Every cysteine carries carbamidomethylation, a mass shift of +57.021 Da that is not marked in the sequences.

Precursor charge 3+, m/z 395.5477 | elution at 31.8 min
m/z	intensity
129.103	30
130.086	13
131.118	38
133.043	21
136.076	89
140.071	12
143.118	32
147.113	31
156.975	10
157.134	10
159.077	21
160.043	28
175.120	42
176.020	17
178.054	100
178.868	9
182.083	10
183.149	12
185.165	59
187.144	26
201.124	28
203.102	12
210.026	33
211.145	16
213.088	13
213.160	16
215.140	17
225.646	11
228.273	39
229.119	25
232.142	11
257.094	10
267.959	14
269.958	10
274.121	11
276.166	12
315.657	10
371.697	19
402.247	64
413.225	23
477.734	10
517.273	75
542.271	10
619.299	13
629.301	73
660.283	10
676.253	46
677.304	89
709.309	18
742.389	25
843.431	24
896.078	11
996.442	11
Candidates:
#1 IVETLSEHTR 0.99
Mods: none
Elemental formula: C50H85N15O18
Precursor mass error: +1.3 ppm
Explained intensity: 22%
Backbone bonds with an ion: 8 of 9
Measured neutral mass: 1183.621 Da
Order taken from the database: I1-V2
Fragment assignments: 175.120 y1, 185.165 a2, 213.160 b2, 276.166 y2, 371.697 y6++, 413.225 y3, 477.734 y8-H2O++, 542.271 y4, 629.301 y5, 742.389 y6, 843.431 y7

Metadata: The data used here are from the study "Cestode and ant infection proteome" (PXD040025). The specimen is from Temnothorax nylanderi. Protease: trypsin. Acquisition details: instrument Q Exactive HF, fragmentation HCD.